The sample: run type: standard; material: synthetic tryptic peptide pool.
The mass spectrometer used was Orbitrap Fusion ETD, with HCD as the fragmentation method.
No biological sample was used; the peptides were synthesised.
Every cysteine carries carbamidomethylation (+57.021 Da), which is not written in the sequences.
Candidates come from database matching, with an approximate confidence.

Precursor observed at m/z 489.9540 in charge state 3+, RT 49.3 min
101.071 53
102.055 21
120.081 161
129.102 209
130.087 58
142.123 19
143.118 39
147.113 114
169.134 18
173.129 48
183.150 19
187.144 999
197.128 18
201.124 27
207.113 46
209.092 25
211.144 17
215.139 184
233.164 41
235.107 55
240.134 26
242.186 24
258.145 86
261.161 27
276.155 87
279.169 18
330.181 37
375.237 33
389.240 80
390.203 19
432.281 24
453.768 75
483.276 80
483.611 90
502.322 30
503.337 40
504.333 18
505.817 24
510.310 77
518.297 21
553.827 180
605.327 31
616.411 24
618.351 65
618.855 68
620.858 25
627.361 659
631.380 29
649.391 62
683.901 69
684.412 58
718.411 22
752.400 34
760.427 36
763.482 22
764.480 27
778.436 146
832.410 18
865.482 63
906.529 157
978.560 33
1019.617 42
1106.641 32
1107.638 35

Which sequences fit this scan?
TLFSIKEFILEK (very strong)

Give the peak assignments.
187.144 → a2
627.361 → y10²⁺
129.102 → y1-H2O
215.139 → b2
553.827 → y9²⁺
120.081 → F immonium
906.529 → y7
778.436 → y6
147.113 → y1
276.155 → y2
258.145 → y2-H2O
389.240 → y3
510.310 → y8²⁺
453.768 → y7²⁺
683.901 → y11²⁺
618.855 → y10-H2O²⁺ 13C
618.351 → y10-H2O²⁺
649.391 → y5
130.087 → y1-NH3
684.412 → y11²⁺ 13C
235.107 → internal FS
173.129 → internal SI-CO
207.113 → internal FS-CO
1019.617 → y8
233.164 → internal LF-CO
760.427 → y6-H2O
1107.638 → y9 13C
1106.641 → y9
502.322 → y4
631.380 → y5-H2O
261.161 → internal LF
201.124 → internal SI
242.186 → internal IK
102.055 → E immonium
518.297 → internal IKEF
390.203 → internal EFI
197.128 → b2-H2O

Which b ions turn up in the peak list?
b2.